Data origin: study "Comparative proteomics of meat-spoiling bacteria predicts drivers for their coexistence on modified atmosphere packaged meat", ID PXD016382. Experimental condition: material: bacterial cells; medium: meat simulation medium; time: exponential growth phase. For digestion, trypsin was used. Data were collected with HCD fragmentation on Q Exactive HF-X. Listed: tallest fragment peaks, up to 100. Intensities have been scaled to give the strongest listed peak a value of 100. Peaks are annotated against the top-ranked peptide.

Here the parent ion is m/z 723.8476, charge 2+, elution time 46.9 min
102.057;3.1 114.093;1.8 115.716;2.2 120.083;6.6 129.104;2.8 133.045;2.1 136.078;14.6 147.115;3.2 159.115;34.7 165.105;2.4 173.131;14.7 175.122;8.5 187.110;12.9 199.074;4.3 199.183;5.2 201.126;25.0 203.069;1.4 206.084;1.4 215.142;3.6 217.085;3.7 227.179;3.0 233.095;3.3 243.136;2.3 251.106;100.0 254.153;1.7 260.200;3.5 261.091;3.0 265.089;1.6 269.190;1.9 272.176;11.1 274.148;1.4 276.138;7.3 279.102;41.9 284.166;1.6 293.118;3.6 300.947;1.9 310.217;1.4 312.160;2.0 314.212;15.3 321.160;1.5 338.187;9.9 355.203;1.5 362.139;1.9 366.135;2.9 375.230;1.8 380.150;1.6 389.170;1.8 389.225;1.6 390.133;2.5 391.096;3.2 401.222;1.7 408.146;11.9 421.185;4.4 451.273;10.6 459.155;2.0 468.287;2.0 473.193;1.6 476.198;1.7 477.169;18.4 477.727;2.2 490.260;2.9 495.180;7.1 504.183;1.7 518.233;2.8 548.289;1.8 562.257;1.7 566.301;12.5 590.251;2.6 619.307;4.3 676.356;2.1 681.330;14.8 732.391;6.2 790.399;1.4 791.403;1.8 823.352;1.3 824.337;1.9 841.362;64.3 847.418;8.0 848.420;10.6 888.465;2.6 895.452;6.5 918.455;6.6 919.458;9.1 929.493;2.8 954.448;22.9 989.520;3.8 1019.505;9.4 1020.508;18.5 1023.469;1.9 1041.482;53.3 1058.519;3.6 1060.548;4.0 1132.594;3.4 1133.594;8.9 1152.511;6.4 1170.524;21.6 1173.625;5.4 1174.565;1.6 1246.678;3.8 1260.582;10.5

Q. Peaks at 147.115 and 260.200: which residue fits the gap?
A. The gap equals 113.085 and corresponds to leucine or isoleucine (L/I), which has a residue mass of 113.084.

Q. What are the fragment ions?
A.
159.12 a2
136.08 Imm-Y
187.11 b2
1260.58 y10
895.45 y7
732.39 y6
619.31 y5
1058.52 y8
260.20 y2
147.12 y1
102.06 Imm-E
490.26 y4
129.10 y1-H2O
389.17 b4
375.23 y3

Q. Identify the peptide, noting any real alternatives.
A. SVSDYYLEDDIK, probability 0.99
Likely interfering peptide: TVIITAGNGAFEPR (2+, m/z 723.40): y1 175.12, b2 201.13, y2 272.18, b3 314.21, y3 401.22, y4 548.29, y6 676.36, y7 790.40, y8 847.42, y9 918.46, y10 1019.51, y11 1132.59